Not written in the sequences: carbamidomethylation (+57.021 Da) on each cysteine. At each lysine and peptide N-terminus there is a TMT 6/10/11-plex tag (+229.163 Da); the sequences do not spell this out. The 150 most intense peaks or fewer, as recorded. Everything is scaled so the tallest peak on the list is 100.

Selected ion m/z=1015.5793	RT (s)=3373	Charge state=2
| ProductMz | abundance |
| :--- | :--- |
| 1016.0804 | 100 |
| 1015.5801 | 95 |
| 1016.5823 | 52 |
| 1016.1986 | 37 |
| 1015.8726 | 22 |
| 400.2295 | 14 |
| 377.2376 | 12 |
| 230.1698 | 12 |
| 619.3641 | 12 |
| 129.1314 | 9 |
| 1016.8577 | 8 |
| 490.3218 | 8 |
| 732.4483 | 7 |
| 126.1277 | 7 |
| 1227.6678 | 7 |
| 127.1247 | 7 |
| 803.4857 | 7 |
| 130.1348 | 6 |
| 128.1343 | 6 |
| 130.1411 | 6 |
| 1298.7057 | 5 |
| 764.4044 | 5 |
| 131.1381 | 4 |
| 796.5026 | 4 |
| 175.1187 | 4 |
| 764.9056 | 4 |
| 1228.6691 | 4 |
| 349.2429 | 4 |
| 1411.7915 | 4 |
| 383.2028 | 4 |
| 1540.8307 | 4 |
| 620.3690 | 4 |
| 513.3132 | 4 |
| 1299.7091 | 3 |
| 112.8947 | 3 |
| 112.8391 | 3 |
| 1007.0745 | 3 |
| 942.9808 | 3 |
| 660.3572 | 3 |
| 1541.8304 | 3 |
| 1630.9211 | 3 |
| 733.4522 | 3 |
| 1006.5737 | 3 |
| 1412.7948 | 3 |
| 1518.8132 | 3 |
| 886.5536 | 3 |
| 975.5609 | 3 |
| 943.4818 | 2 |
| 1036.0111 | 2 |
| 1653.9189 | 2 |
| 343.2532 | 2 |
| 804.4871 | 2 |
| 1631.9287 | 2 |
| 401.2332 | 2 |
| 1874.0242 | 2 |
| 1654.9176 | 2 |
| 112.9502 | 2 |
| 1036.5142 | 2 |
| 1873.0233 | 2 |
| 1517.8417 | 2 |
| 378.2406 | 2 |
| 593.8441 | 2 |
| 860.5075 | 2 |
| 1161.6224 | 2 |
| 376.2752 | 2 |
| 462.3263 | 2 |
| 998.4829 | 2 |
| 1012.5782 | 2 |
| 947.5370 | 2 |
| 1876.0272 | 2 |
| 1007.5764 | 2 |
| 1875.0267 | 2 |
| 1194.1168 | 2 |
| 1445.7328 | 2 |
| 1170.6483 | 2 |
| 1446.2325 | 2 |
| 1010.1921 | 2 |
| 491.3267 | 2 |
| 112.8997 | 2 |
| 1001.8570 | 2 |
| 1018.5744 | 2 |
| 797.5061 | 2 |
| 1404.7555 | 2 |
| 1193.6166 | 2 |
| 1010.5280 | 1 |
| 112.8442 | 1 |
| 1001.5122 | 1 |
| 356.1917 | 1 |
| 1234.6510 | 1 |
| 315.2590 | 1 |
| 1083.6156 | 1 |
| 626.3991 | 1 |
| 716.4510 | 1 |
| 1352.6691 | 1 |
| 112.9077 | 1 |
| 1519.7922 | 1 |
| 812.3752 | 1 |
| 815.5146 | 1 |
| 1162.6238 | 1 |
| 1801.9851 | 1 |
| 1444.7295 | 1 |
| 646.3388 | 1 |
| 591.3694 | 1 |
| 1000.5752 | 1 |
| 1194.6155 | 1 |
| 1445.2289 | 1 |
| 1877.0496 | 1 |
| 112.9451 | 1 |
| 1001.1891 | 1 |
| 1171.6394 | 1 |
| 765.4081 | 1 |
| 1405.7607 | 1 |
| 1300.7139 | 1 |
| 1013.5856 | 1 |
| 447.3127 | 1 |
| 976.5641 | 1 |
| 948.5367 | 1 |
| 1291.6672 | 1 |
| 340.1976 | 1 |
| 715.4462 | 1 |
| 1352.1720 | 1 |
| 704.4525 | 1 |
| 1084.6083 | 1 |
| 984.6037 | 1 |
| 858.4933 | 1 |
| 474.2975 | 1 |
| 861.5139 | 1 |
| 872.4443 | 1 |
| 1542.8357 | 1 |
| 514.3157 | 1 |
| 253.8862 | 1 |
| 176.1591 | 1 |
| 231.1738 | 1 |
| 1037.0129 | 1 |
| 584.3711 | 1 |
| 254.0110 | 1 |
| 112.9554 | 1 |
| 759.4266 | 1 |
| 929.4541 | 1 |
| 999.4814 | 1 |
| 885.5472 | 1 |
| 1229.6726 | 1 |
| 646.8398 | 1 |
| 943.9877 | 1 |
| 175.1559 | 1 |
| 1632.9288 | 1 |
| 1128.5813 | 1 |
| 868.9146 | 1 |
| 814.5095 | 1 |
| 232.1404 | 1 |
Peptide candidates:
- FIELAGSASEGLLLPAGR 0.99
Chemical formula: C89[13C]4H153N22[15N]O27
Calculated mass: 2029.1411 Da
Backbone bonds with an ion: 15 of 17
Stretches of unproven order: S9-E10, P15-A16
Peak labels:
1016.0804 parent^2 isotope
1015.5801 parent^2
1016.5823 parent^2 2nd isotope
400.2295 y4
377.2376 b1
230.1698 tag ion
619.3641 b3
129.1314 tag reporter
490.3218 b2
732.4483 b4
126.1277 tag reporter
1227.6678 y13
127.1247 tag reporter
803.4857 b5
130.1348 tag reporter
128.1343 tag reporter
130.1411 tag reporter
1298.7057 y14
131.1381 tag reporter
796.5026 y8
175.1187 y1
1228.6691 y13 isotope
349.2429 a1
1411.7915 y15
383.2028 y4-NH3
1540.8307 y16
620.3690 b3 isotope
513.3132 y5
1299.7091 y14 isotope
1007.0745 parent-H2O^2 isotope
1541.8304 y16 isotope
1630.9211 b14
733.4522 b4 isotope
1006.5737 parent-H2O^2
1412.7948 y15 isotope
1653.9189 y17
804.4871 b5 isotope
1631.9287 b14 isotope
401.2332 y4 isotope
1654.9176 y17 isotope
1517.8417 b13
378.2406 b1 isotope
860.5075 b6
462.3263 a2
1012.5782 y10
947.5370 b7
1007.5764 parent-H2O^2 2nd isotope
1170.6483 y12
491.3267 b2 isotope
1018.5744 b8
797.5061 y8 isotope
1404.7555 b12
1234.6510 b10
1083.6156 y11
626.3991 y6
591.3694 a3
1405.7607 b12 isotope
1300.7139 y14 2nd isotope
1013.5856 y10 isotope
948.5367 b7 isotope
1291.6672 b11
704.4525 a4
861.5139 b6 isotope
1542.8357 y16 2nd isotope
514.3157 y5 isotope
231.1738 tag ion isotope
1229.6726 y13 2nd isotope
1632.9288 b14 2nd isotope
232.1404 y2
Looks chimeric with: LMADVVTARPEDLEDADAIIFGTPTR/3 at m/z 1015.87, with b2 474.2975, b4 660.3572, b5 759.4266, b6 858.4933, y9 975.5609, y11 1161.6224

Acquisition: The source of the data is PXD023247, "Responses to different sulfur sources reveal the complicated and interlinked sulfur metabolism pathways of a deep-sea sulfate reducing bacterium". Sample species: Oceanidesulfovibrio marinus. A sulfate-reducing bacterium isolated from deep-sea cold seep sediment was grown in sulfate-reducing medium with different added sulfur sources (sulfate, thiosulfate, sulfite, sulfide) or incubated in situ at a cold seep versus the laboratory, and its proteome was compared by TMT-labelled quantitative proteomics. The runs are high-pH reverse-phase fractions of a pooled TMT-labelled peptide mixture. Recorded for this sample: run type: fraction series; strain: CS1; material: cells. enzyme=trypsin. MS instrument: Q Exactive Plus | fragmentation: HCD.